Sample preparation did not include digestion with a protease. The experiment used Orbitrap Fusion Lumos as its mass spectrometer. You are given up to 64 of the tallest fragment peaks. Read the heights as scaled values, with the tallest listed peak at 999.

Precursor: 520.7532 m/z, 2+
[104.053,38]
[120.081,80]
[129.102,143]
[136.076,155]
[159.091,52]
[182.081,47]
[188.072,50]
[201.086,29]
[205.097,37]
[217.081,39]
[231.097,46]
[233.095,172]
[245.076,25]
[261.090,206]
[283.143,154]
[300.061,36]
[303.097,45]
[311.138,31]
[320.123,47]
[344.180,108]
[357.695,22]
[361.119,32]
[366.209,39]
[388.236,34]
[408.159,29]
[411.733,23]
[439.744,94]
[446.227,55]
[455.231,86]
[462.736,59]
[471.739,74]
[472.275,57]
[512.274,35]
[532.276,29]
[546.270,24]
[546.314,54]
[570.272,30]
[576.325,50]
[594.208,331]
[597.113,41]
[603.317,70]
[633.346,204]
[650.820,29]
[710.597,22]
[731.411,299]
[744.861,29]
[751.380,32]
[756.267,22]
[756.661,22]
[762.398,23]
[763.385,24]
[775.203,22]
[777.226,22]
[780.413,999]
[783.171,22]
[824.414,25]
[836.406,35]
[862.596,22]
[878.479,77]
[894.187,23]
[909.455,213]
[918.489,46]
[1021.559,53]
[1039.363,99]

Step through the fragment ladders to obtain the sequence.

The neutral mass calculated from the precursor m/z 520.7532 and charge 2+ is 1039.492 Da.

y-ion series, C-terminus onward, starting at 19.018 (water plus a proton):
y1 205.097: +186.079 = W
y? 546.314: +341.217 = residues not identified by this step
y? 633.346: +87.032 = S
y? 780.413: +147.067 = F
y? 909.455: +129.042 = E
End of the y ladder to MH+: 131.04 = M

b series | from N-terminus | start H+ (1.007):
b2 261.090: +260.083 = a gap that could be E + M
b3 408.159: +147.069 = F
b? 836.406: +428.247 = residues not identified by this step
MH+ - H2O - last b ion: 186.08 = W

Together the steps give MEFS<gap 341.217>W, with each open stretch written as its mass.

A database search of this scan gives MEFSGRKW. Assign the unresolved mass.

341.217 Da is GRK, whose residues add up to 341.218.
Peptide mass: 1039.491 Da (calculated).

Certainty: 99%
Fragment matches: [(104.053, "imm(M)"), (120.081, "imm(F)"), (159.091, "imm(W)"), (205.097, "y1"), (233.095, "a2"), (261.090, "b2"), (408.159, "b3"), (446.227, "y7-18^2"), (455.231, "y7^2"), (546.314, "y4"), (633.346, "y5"), (762.398, "y6-18"), (763.385, "y6-17"), (780.413, "y6"), (836.406, "b7"), (909.455, "y7")]
Likely co-fragmented peptide: YFKMKPEV [z=2] - b2 311.138, y3 344.180, y4 472.275, b4 570.272, y5 603.317, y6 731.411, y7 878.479